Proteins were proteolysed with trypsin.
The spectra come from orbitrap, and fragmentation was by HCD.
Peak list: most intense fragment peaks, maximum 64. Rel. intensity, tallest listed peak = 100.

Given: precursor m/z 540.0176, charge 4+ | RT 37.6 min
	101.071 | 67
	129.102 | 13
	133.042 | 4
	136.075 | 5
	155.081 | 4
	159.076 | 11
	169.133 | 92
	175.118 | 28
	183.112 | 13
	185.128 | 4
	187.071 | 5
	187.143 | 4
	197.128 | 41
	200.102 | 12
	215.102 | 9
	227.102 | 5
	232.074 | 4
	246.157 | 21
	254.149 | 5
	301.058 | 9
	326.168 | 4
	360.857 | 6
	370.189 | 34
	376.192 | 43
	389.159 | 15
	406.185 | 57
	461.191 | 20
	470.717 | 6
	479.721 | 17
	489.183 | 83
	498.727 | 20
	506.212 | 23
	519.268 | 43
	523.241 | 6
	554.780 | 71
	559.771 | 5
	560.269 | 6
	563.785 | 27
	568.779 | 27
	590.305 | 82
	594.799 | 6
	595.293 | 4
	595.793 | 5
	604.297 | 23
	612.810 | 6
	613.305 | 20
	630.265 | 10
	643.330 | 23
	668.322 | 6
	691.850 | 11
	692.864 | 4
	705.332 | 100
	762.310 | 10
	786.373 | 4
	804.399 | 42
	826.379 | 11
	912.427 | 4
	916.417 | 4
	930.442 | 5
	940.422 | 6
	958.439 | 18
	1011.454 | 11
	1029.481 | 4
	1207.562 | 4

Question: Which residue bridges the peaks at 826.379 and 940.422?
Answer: That is a gap of 114.043, so it matches asparagine (N) (residue mass 114.043).

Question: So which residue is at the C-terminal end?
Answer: Arginine (R)

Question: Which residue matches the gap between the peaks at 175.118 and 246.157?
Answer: Peak-to-peak difference 71.039; matches alanine (A), residue mass 71.037.

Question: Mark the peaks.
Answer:
y1 +R	175.118
y2 +A	246.157
y3 +C[+57.0215]	406.185
y4 +L	519.268
y5 +A	590.305
y6 +D	705.332
y7 +V	804.399
y16^2+	930.442
b2 +PV	197.128
b7	826.379
b8 +N	940.422
b8^2+	470.717
b11^2+ +TLA	613.305
y3-17	389.159
b10-18^2+	568.779
b11-18^2+	604.297
b12-18^2+	668.322
a2	169.133
a8	912.427
internal-DA-28	159.076
internal-LA	185.128
internal-DA	187.071
internal-AQ	200.102
internal-VD	215.102
internal-C[+57.0215]A	232.074
immonium Q	101.071
immonium C(cam)	133.042

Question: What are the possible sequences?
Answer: PVTC[+57.0215]RPDNTLAQVDALC[+57.0215]AR (firm)

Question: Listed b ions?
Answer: b2, b7, b8 and b11.